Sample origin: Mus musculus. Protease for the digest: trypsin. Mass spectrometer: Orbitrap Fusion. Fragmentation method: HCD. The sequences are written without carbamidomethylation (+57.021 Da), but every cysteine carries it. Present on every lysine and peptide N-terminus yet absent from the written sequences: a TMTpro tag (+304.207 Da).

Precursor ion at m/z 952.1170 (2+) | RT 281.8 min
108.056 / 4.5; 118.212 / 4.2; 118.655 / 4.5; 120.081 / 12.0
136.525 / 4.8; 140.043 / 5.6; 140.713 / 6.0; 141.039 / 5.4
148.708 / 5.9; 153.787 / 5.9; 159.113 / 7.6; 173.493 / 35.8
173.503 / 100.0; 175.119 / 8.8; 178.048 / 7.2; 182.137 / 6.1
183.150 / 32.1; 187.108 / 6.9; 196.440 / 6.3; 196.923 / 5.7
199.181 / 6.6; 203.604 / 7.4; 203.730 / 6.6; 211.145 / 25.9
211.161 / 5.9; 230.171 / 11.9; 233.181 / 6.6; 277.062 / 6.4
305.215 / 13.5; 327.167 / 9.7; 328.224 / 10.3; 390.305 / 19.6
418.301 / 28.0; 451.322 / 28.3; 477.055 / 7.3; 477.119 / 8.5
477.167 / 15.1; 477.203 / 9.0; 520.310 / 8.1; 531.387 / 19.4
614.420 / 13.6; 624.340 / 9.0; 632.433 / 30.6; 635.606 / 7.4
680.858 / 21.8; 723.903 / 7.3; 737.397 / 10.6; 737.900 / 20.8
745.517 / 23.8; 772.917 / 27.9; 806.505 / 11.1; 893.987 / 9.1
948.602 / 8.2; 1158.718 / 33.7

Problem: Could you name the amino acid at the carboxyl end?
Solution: K, lysine.

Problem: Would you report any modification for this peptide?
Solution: Nope.

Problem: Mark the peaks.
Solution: y1 +K 451.322, y4 +QQV 806.505, y8 1158.718, b1 +I 418.301, b2 +I 531.387, b3 +T 632.433, b4 +I 745.517, b3-H2O 614.420, a1 390.305, int. ITI 328.224, cleaved tag 305.215

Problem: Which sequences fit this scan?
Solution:
* IITIPAALQQVK	confident, 99%

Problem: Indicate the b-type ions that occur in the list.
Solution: b1, b2, b3 and b4.

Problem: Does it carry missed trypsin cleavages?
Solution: No missed cleavages.